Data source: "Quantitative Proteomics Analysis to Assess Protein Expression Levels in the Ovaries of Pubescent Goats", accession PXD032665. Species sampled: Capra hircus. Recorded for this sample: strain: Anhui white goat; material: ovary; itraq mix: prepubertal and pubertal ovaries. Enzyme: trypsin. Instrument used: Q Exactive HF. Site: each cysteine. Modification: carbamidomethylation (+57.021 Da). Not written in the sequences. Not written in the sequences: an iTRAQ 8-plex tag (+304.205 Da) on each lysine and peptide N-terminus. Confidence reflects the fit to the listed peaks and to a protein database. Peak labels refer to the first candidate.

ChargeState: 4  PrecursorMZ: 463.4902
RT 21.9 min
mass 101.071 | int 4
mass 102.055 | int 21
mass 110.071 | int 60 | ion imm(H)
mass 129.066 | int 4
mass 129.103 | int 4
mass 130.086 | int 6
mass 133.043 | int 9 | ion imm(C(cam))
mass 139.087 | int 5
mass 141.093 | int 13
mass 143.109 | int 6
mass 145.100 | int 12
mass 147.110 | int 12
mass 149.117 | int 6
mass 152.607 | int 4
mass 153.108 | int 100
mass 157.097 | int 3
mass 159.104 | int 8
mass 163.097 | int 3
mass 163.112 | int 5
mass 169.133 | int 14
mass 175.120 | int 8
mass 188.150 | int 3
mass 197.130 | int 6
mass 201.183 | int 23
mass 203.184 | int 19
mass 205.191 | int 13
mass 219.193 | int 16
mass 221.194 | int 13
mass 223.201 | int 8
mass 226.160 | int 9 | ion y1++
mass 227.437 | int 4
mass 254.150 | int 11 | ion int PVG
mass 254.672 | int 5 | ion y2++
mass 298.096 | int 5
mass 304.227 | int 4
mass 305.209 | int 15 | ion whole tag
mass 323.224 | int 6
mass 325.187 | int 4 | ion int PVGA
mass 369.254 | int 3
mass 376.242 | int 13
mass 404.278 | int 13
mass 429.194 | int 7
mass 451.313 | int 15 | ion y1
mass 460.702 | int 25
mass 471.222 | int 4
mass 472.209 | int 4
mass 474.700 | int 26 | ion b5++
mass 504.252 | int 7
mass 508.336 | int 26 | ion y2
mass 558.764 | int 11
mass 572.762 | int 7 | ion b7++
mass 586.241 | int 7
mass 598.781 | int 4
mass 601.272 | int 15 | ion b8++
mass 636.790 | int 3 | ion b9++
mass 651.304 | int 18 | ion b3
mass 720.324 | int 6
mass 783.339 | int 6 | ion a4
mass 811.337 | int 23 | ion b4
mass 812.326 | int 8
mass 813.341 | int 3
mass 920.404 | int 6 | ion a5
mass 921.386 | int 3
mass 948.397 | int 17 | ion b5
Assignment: ACDCHPVGAAGK [99%]
PTMs: only the fixed ones
Calculated mass: 1849.9388 Da
Bond coverage: 8 of 11
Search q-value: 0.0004
Measured neutral mass: 1849.932 Da
Order not shown by the fragments: A1-D3, P6-V7